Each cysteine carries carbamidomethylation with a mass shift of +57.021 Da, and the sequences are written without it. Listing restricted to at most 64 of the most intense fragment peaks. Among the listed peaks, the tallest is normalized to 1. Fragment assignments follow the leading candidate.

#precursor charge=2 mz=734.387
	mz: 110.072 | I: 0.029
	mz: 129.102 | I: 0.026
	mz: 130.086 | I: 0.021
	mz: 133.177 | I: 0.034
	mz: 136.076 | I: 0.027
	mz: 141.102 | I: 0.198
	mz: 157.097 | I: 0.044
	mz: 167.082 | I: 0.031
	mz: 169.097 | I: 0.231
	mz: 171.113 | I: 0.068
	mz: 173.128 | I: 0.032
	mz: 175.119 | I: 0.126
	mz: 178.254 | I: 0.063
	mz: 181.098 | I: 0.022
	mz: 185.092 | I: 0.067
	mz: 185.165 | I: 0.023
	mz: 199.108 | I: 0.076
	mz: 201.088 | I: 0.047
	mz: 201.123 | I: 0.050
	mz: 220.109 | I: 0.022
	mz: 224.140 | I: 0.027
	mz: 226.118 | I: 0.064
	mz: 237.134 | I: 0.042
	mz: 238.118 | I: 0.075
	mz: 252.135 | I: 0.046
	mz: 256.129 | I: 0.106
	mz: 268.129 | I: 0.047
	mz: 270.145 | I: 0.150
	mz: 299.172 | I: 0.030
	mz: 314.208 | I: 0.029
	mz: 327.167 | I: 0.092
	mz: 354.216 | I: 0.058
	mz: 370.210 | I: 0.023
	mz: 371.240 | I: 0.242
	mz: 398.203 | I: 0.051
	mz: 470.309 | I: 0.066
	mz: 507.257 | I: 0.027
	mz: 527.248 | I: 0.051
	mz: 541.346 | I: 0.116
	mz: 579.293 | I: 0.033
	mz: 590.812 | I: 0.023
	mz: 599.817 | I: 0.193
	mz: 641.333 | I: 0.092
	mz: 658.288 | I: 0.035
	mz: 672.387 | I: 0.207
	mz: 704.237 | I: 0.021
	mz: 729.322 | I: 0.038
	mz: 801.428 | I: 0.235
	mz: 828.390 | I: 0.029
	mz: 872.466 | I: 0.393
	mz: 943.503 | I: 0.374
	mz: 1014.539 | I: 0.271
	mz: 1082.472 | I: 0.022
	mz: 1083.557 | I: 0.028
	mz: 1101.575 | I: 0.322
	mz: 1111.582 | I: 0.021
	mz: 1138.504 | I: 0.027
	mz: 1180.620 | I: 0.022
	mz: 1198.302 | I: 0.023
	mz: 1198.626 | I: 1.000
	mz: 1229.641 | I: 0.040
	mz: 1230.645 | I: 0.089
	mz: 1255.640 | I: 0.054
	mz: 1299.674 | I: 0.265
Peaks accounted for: 175.12 is y1 +R, 371.24 is y3 +PV, 470.31 is y4 +V, 541.35 is y5 +A, 672.39 is y6 +M, 801.43 is y7 +E, 872.47 is y8 +A, 943.50 is y9 +A, 1014.54 is y10 +A, 1101.58 is y11 +S, 1198.63 is y12 +P, 599.82 is y12^2+, 1299.67 is y13 +T, 169.10 is b2 +AP, 270.15 is b3 +T, 354.22 is y3-17, 1083.56 is y11-18, 1180.62 is y12-18, 590.81 is y12-18^2+, 641.33 is y13-18^2+, 252.14 is b3-18, 507.26 is b6-18, 141.10 is a2, 157.10 is int PS-28, 167.08 is int PS-18, 171.11 is int AV, 181.10 is int PT-18, 185.09 is int PS, 199.11 is int PT, 201.09 is int AE, 238.12 is int PSA-18, 256.13 is int PSA, 327.17 is int PSAA, 398.20 is int PSAAA, 527.25 is int PSAAAE
Hits: {"APTPSAAAEMAVPVR": "very strong, 99%"}
Calculated monoisotopic mass: 1466.7551 Da
Bond coverage: 12 of 14
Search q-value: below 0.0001
Precursor neutral mass: 1466.759 Da

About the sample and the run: Source organism: Moorella thermoacetica ATCC 39073. Experimental condition: strain: ATCC 39073. The protein sample was treated with trypsin for digestion. Data were collected with HCD fragmentation on Orbitrap Fusion Lumos.